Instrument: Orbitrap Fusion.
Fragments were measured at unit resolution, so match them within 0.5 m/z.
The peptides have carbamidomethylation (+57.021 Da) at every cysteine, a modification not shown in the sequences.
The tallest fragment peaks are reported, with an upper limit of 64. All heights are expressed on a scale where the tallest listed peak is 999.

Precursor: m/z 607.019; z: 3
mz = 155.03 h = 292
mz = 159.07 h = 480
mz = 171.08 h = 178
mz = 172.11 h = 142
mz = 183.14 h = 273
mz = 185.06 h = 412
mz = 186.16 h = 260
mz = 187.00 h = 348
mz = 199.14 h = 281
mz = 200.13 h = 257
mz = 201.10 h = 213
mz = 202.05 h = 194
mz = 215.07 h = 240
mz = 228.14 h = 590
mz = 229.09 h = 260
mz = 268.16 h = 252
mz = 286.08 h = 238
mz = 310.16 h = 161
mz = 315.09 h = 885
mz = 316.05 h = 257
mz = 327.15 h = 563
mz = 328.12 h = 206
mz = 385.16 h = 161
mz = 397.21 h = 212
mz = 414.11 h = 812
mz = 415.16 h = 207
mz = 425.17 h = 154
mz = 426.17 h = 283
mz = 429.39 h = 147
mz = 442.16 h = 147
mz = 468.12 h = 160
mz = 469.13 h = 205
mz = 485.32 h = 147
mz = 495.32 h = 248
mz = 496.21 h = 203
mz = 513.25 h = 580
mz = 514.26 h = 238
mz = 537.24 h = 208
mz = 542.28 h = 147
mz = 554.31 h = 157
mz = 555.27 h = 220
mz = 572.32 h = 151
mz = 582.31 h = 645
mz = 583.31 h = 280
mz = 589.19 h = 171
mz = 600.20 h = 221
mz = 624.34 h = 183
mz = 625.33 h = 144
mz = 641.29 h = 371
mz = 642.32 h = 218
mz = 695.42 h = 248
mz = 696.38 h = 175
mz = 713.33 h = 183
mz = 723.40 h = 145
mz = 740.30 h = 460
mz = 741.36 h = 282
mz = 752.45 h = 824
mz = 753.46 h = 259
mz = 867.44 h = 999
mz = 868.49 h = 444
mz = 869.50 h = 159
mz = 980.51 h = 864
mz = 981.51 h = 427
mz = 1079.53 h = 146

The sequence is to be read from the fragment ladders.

For precursor m/z 607.019 and charge 3+: neutral mass 1818.035 Da.

Beginning at water plus a proton (19.018), read the y ions from the C-terminus:
y ion 155.03: +136.01 = an open gap
y ion 268.16: +113.13 = L/I
y ion 495.32: +227.16 = a gap consistent with A + R, or K/Q + V, or L/I + N
y ion 582.31: +86.99 = S
y ion 695.42: +113.11 = L/I
y ion 752.45: +57.03 = G
y ion 867.44: +114.99 = D
y ion 980.51: +113.07 = L/I
y ion 1079.53: +99.02 = V
From the last y ion to the whole peptide (MH+): 739.51 = an open gap

b ions, from the N-terminus, starting at a proton (1.007):
b ion 187.00: +185.99 = a gap consistent with W, or A + D, or E + G, or S + V
b ion 315.09: +128.09 = K/Q
b ion 414.11: +99.02 = V
b ion 513.25: +99.14 = V
b ion 641.29: +128.04 = K/Q
b ion 740.30: +99.01 = V

These steps get as far as [185.99 Da](K/Q)VV(K/Q)VVLDGLS[227.16 Da]L[136.01 Da], leaving the gaps open. Mass does not tell L from I, so L stands for either.

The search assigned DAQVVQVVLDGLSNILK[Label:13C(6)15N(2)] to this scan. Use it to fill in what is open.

The gap of 185.99 is DA, calculated 186.064.
The gap of 227.16 is NI, calculated 227.127.
The gap of 136.01 is K[Label:13C(6)15N(2)], calculated 136.109.
Calculated mass 1818.034 Da; observed 1818.035 Da.

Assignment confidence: 0.99
Fragment ions: y1 = 155.03, a2 = 159.07, b2 = 187.00, y2 = 268.16, b3 = 315.09, b4 = 414.11, b4 iso1 = 415.16, y4 = 495.32, b5 = 513.25, b5 iso1 = 514.26, y5 = 582.31, y5 iso1 = 583.31, b6 = 641.29, y6 = 695.42, b7 = 740.30, b7 iso1 = 741.36, y7 = 752.45, y7 iso1 = 753.46, y8 = 867.44, y8 iso1 = 868.49, y9 = 980.51, y9 iso1 = 981.51, y10 = 1079.53